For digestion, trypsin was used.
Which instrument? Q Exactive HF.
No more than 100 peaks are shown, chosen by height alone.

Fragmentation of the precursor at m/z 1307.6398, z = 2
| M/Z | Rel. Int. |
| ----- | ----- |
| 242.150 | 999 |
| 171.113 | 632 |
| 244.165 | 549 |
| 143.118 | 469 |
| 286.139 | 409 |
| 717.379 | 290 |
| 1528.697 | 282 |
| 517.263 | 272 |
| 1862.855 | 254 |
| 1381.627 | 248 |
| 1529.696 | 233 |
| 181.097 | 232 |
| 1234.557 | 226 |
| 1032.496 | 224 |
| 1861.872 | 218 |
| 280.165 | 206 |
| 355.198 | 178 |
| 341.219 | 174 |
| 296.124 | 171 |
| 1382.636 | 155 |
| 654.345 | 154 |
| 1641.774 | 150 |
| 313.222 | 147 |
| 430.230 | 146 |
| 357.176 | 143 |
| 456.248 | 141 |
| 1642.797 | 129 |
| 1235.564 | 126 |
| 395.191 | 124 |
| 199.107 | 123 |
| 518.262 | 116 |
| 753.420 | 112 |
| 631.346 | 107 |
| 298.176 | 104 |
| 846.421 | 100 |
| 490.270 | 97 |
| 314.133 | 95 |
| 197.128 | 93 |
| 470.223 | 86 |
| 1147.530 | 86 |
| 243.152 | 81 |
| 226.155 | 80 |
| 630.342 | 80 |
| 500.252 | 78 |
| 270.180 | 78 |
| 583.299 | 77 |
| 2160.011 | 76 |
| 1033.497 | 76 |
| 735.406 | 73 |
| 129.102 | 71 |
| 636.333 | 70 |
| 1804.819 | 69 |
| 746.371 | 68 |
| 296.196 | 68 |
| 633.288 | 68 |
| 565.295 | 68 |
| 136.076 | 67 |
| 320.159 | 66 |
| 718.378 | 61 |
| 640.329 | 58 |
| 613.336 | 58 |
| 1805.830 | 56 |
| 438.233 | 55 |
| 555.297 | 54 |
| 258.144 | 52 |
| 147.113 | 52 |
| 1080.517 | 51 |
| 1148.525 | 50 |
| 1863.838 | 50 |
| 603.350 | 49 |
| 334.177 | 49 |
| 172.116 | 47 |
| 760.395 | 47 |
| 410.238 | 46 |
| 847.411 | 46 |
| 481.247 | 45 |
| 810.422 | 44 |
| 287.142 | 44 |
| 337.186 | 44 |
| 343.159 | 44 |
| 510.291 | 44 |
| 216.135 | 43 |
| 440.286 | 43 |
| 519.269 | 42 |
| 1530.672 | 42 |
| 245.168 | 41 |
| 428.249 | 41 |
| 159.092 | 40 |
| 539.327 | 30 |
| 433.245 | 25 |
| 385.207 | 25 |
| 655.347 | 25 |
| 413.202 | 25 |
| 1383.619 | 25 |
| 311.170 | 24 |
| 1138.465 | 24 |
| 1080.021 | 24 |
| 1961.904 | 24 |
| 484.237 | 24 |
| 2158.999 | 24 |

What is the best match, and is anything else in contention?
1) GIAVDPTVGYLFFSDWESLSGEPK	very high

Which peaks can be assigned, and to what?
ion	m/z
y1 +K	147.113
y2 +P	244.165
y4 +GE	430.230
y5 +S	517.263
y6 +L	630.342
y7 +S	717.379
y8 +E	846.421
y9 +W	1032.496
y10 +D	1147.530
y11 +S	1234.557
y12 +F	1381.627
y13 +F	1528.697
y14 +L	1641.774
y16 +GY	1861.872
y19++ +PTV	1080.021
b2 +GI	171.113
b3 +A	242.150
b4 +V	341.219
b5 +D	456.248
b7 +PT	654.345
b8 +V	753.420
y1-H2O	129.102
y2-H2O	226.155
y3-H2O	355.198
y4-NH3	413.202
b5-H2O	438.233
b7-H2O	636.333
b8-H2O	735.406
a2	143.118
a4	313.222
a5	428.249
internal-PT-H2O	181.097
internal-PT	199.107
internal-TVG	258.144
internal-PTV-H2O	280.165
internal-AVD	286.139
internal-DPT-H2O	296.124
internal-PTV	298.176
internal-DPT	314.133
internal-VGY	320.159
internal-GYL	334.177
internal-VGYL	433.245
internal-GYLF	481.247
internal-PTVGY	518.262
internal-PTVGYL	631.346
immonium Y	136.076
immonium W	159.092
b2 iso1	172.116
b3 iso1	243.152
y2 iso1	245.168
internal-AVD iso1	287.142
internal-PTVGY iso1	519.269
b7 iso1	655.347
y7 iso1	718.378
y9 iso1	1033.497
y19++ iso1	1080.517
y10 iso1	1148.525
y11 iso1	1235.564
y12 iso1	1382.636
y13 iso1	1529.696

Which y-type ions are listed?
y1, y2, y4, y5, y6, y7, y8, y9, y10, y11, y12, y13, y14, y16 and y19.